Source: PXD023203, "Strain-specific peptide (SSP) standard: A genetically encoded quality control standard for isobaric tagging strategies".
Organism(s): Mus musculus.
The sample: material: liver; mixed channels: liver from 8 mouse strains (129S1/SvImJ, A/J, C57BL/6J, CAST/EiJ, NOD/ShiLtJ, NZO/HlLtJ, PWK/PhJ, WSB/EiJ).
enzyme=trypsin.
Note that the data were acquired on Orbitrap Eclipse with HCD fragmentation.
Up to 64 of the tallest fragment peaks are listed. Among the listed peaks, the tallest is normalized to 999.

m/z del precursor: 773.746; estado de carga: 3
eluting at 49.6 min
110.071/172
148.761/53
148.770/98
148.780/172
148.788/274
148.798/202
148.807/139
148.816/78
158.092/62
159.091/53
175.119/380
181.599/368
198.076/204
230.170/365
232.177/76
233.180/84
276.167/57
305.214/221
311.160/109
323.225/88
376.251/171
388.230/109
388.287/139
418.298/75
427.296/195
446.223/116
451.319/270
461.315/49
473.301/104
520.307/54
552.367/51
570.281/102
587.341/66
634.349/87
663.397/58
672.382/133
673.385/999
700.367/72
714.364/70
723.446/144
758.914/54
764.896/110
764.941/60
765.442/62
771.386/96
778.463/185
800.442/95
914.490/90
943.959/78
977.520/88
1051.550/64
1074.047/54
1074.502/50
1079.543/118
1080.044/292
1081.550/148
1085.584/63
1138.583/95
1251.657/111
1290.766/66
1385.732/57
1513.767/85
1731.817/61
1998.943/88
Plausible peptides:
1. [TMTpro]-ASGNYATVISHNPETK[TMTpro], carrying a sodium ion in place of a proton (+21.982 Da) at an undetermined site - 40%
Neutral mass: 2318.216 Da
Marked peaks: 451.319 y1, 552.367 y2, 800.442 y4, 914.490 y5, 1051.550 y6, 1138.583 y7, 1251.657 y8, 376.251 b1, 520.307 b3, 634.349 b4, 110.071 H immonium, 305.214 tag ion